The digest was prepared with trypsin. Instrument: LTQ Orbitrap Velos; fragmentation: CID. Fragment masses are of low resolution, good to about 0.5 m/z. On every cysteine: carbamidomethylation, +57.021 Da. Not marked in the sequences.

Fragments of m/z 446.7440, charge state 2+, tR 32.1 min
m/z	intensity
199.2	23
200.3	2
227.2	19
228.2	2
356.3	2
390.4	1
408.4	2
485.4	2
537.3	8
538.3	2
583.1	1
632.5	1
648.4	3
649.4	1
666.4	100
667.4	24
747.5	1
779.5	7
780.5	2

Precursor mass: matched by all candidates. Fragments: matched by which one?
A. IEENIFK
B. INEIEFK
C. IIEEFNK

The answer is IIEEFNK, option C.

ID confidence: 0.99
Marked peaks:
y3	408.4
y4	537.3
y5	666.4
y6	779.5
b2	227.2
b3	356.3
b4	485.4
b5	632.5
y5-18	648.4
a2	199.2
y4+i	538.3
y5+i	667.4
y6+i	780.5